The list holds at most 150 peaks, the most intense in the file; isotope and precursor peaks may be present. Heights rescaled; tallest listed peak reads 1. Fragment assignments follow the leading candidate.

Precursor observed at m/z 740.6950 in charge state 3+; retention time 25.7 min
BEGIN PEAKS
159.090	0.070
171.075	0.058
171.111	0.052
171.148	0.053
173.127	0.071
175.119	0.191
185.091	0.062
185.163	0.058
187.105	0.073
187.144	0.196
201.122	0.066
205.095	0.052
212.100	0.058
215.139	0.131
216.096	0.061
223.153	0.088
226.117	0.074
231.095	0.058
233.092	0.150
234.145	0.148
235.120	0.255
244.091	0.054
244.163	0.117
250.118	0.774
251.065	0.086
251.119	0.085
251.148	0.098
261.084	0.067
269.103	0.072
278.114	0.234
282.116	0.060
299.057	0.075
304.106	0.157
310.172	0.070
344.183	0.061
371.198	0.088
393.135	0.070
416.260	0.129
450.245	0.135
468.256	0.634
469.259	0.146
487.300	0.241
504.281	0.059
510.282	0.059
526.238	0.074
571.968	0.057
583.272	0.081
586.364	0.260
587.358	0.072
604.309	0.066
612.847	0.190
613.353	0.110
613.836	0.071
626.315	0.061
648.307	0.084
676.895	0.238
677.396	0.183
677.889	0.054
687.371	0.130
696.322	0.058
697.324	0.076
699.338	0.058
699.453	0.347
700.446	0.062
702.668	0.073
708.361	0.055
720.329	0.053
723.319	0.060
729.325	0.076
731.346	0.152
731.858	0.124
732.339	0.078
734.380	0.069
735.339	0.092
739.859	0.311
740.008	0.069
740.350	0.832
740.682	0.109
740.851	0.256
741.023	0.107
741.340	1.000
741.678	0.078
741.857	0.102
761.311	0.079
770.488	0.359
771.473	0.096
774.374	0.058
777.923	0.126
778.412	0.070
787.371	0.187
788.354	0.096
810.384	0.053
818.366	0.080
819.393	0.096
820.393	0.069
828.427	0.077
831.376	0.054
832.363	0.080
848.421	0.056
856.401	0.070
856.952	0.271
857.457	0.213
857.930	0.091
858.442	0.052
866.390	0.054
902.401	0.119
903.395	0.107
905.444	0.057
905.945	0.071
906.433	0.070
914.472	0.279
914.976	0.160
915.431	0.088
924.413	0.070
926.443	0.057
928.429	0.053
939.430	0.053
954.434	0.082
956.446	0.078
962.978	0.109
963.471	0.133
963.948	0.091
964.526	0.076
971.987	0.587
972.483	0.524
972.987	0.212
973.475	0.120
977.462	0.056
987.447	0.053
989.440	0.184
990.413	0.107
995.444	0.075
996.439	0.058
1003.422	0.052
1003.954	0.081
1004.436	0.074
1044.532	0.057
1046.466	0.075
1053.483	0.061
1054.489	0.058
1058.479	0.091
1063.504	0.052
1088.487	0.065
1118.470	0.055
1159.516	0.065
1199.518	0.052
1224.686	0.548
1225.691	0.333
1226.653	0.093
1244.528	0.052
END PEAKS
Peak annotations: y1 +R (175.119); y4 +GIA (416.260); y5 +A (487.300); y6 +V (586.364); y7 +L (699.453); y8 +A (770.488); y12 (1224.686); y12^2+ (612.847); y13^2+ +K (676.895); y15^2+ +SD (777.923); y17^2+ +GT (856.952); y18^2+ +D (914.472); y19^2+ +D (971.987); b2 +NY (278.114); b3 +D (393.135); b14^2+ (761.311); y18-NH3^2+ (905.945); y19-H2O^2+ (962.978); b2-NH3 (261.084); a2 (250.118); internal-VA (171.111); internal-PYGHA (526.238); a2 isotope (251.119); y12^2+ isotope (613.353); y13^2+ isotope (677.396); y17^2+ isotope (857.457); y18^2+ isotope (914.976); y19-H2O^2+ isotope (963.471); y19^2+ isotope (972.483); y19^2+ 2nd isotope (972.987); y12 isotope (1225.691)
Likeliest peptide: NYDDGTSDKPYGHALVAGIAR
Confidence: 0.99
Other contenders: none in contention
Modified residues: none; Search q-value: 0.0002; Measured neutral mass: 2219.063 Da; Residues the ladder does not order: N1-Y2, G5-T6, S7-D8, P10-H13, G18-A20

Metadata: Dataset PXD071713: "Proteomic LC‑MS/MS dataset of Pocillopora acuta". Sample organism: Pocillopora acuta. Recorded for this sample: material: whole larvae (pool of 10); time: stage 4 settler. For digestion, trypsin was used. Acquisition details: instrument Q Exactive HF, fragmentation HCD.